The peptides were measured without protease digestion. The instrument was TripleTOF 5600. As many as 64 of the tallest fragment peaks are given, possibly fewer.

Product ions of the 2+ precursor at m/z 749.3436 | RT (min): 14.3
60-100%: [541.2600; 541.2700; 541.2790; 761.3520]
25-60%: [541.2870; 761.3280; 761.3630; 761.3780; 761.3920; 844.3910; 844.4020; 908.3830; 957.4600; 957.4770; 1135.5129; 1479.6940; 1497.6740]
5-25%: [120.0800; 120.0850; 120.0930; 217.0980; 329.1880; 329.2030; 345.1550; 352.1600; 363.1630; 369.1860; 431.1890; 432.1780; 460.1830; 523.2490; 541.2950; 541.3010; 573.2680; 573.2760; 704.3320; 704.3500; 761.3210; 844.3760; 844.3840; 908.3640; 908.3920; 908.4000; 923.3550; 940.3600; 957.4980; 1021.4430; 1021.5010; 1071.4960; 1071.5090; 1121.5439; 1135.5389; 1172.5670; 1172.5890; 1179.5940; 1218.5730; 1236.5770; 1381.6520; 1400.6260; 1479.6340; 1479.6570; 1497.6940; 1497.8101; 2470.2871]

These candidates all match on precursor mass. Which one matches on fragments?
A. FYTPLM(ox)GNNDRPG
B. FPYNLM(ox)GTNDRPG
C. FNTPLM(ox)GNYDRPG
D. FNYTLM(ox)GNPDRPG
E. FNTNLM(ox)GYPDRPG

Option E, FNTNLM(ox)GYPDRPG.

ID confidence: 99%
Labelled peaks:
  329.19 y3
  541.27 y5
  704.33 y6
  761.36 y7
  908.39 y8
  1135.51 y10
  1236.58 y11
  363.16 b3
  523.25 y5-H2O
  844.39 y8-CH4SO
  957.48 y9-CH4SO
  1071.51 y10-CH4SO
  1172.57 y11-CH4SO
  1218.57 y11-H2O
  345.16 b3-H2O
  460.18 b4-NH3
  573.27 b5-NH3
  1497.67 parent
  369.19 internal PDR
  120.08 immonium F